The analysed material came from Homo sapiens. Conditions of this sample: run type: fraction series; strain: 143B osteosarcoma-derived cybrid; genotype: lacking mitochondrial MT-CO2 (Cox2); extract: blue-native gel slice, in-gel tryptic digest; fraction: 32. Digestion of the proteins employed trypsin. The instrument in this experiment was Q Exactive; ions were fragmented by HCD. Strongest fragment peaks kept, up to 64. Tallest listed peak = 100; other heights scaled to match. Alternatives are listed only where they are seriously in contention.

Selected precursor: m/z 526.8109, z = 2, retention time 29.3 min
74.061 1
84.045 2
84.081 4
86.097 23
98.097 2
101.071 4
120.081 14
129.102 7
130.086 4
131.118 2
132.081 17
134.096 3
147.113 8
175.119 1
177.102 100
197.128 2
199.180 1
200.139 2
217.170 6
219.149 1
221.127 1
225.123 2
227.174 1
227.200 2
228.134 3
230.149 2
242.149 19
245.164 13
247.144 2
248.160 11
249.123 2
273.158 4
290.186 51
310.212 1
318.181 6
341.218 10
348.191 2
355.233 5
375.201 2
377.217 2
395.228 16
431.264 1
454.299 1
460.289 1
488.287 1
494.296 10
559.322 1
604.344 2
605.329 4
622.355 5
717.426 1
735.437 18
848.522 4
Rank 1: (cam)-FLLQVFTK
Probability: 0.90
Chemical formula: C52H81N11O12 | Theoretical neutral mass: 1051.6066 Da | Share of listed intensity explained: 87% | Cleavages seen: 7 of 7 | From protein: 4-hydroxyphenylpyruvate dioxygenase-like protein (HPDL, Q96IR7) | Residues: 321-328 | Order taken from the database: none
Marked peaks:
74.061: T immonium
84.045: Q-NH3 immonium
84.081: K-NH3 immonium
86.097: L/I immonium
101.071: Q immonium
120.081: F immonium
129.102: y1-H2O
130.086: y1-NH3
147.113: y1
177.102: a1
199.180: int(LL-CO)
200.139: int(QV-CO)
219.149: int(VF-CO)
221.127: int(FT-CO)
227.174: int(LL)
228.134: int(QV)
230.149: y2-H2O
242.149: int(LQ)
247.144: int(VF)
248.160: y2
249.123: int(FT)
290.186: a2
318.181: b2
341.218: int(LQV)
348.191: int(VFT)
355.233: int(LLQ)
375.201: int(QVF)
377.217: y3-H2O
395.228: y3
431.264: b3
454.299: int(LLQV)
488.287: int(LQVF)
494.296: y4
559.322: b4
604.344: y5-H2O
605.329: y5-NH3
622.355: y5
717.426: y6-H2O
735.437: y6
848.522: y7